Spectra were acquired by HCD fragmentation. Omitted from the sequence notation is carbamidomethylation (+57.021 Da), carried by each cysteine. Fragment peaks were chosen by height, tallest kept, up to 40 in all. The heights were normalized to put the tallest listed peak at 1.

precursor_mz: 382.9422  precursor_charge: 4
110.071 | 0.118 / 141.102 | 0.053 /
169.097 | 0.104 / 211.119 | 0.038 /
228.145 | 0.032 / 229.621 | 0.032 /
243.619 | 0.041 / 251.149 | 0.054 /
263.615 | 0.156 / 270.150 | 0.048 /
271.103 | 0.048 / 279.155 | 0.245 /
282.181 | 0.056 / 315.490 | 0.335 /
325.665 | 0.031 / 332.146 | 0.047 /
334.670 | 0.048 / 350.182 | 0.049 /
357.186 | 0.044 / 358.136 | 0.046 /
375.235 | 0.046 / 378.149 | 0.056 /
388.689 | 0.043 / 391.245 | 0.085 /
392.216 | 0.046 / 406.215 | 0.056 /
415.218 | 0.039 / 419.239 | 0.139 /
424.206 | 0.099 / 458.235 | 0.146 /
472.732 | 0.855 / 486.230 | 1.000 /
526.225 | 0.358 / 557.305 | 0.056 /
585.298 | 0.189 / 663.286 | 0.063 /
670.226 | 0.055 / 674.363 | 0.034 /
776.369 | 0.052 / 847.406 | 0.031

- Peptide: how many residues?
  The peptide has 14 residues.

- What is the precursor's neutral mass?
  A neutral mass of 1527.740 Da follows from (m/z − 1.00728) × 4.

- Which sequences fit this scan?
  AREEVPALHPASHD, probability 99%

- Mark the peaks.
  110.071 is H immonium | 141.102 is int. PA-28 | 169.097 is int. PA | 211.119 is b2-17 | 228.145 is b2 | 243.619 is b4^2 | 251.149 is int. LH | 263.615 is y5^2 | 271.103 is y2 | 282.181 is int. PAL | 315.490 is y9^3 | 332.146 is y6^2 | 357.186 is b3 | 358.136 is y3 | 388.689 is y7^2 | 419.239 is int. PALH | 424.206 is y8^2 | 458.235 is a4 | 472.732 is y9^2 | 486.230 is b4 | 526.225 is y5 | 557.305 is a5 | 585.298 is b5 | 663.286 is y6 | 776.369 is y7 | 847.406 is y8